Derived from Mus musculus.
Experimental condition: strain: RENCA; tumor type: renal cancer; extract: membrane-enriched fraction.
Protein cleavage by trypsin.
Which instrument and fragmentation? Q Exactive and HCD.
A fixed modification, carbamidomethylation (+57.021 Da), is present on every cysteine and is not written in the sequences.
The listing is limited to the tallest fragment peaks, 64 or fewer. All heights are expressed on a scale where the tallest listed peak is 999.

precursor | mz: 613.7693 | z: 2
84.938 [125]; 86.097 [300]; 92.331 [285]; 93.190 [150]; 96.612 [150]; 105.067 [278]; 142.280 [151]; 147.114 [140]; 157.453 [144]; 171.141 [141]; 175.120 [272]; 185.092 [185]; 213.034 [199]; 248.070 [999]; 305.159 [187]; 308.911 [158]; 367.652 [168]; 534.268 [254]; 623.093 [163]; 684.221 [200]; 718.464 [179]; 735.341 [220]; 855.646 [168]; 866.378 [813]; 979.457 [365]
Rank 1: SCIMNSGASGSR
Estimated probability: 90%
Modifications: only the fixed ones
Chemical formula: C45H79N17O19S2
Monoisotopic mass: 1225.5180 Da
Error: +5.0 ppm
Intensity explained: 50%
Bonds covered: 5 of 11
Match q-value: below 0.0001
Protein match: Disintegrin and metalloproteinase domain-containing protein 9 (Adam9, Q61072)
Measured neutral mass: 1225.524 Da
Stretches of unproven order: S1-C2, N5-S6, G7-S11
Fragment matches: b2 at 248.070, y9 at 866.378, y10 at 979.457, immonium L/I at 86.097, y1 at 175.120, y6 at 534.268, y8 at 735.341